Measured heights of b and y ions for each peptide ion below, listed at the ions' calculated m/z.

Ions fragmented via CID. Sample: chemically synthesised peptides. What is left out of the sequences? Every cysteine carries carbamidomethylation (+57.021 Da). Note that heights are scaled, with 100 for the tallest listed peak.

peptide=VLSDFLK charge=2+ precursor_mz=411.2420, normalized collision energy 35
213.160 27 b2
522.292 1 y4
609.324 100 y5
722.408 8 y6

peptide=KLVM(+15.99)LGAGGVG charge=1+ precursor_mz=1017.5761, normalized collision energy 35
360.188 2 y5
417.209 1 y6
488.290 4 b4
530.293 4 y7
601.374 11 b5
658.396 6 b6
677.329 6 y8
729.433 20 b7
776.397 3 y9
786.454 13 b8
843.476 16 b9
889.481 2 y10
942.544 100 b10

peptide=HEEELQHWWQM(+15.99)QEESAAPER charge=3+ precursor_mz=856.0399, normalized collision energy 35
267.109 6 b2
272.148 3 y5²⁺
315.664 6 y6²⁺
383.672 10 b6²⁺
396.151 4 b3
401.214 66 y3
444.707 6 y8²⁺
452.201 25 b7²⁺
472.251 34 y4
508.736 4 y9²⁺
525.194 21 b4
543.289 25 y5
545.241 32 b8²⁺
582.253 8 y10²⁺
630.321 55 y6
638.278 49 b5
646.283 18 y11²⁺
702.310 37 b10²⁺
739.322 18 y12²⁺
759.363 56 y7
766.337 58 b6
775.828 17 b11²⁺
832.362 31 y13²⁺
839.857 76 b12²⁺
888.406 31 y8
900.892 41 y14²⁺
903.396 49 b7
904.378 62 b13²⁺
964.921 3 y15²⁺
968.900 51 b14²⁺
1012.416 38 b15²⁺
1016.464 37 y9
1021.463 31 y16²⁺
1047.934 31 b16²⁺
1083.453 100 b17²⁺
1085.984 14 y17²⁺
1089.475 23 b8
1131.979 6 b18²⁺
1150.505 85 y18²⁺
1163.500 28 y10
1196.500 20 b19²⁺
1215.027 66 y19²⁺
1275.554 24 b9
1291.558 21 y11
1403.613 10 b10
1477.638 34 y12
1550.648 3 b11
1663.717 10 y13

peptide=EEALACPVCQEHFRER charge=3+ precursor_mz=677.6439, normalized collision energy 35
259.092 1 b2
330.130 2 b3
443.214 1 b4
501.249 1 y7²⁺
514.251 2 b5
581.265 6 y8²⁺
630.799 2 y9²⁺
679.325 4 y10²⁺
744.390 1 y5
759.340 95 y11²⁺
794.859 100 y12²⁺
851.401 14 y13²⁺
886.920 20 y14²⁺
928.906 1 b15²⁺
951.441 1 y15²⁺

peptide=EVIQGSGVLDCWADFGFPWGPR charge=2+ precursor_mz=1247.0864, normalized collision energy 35
515.273 2 y4
527.282 2 b5
612.325 100 y5
614.314 5 b6
671.336 2 b7
748.332 2 y12²⁺
759.394 22 y6
770.404 11 b8
816.415 56 y7
883.488 8 b9
911.922 2 y15²⁺
963.484 41 y8
983.949 2 y17²⁺
998.515 9 b10
1012.460 11 y18²⁺
1076.489 30 y19²⁺
1078.510 40 y9
1133.031 28 y20²⁺
1149.548 31 y10
1158.546 8 b11
1182.565 3 y21²⁺
1335.627 15 y11
1344.625 9 b12
1415.662 12 b13
1495.658 24 y12
1530.689 16 b14
1610.685 35 y13
1677.758 18 b15
1723.769 35 y14
1734.779 6 b16
1822.837 2 y15
1879.858 8 y16
1881.848 41 b17
1966.891 4 y17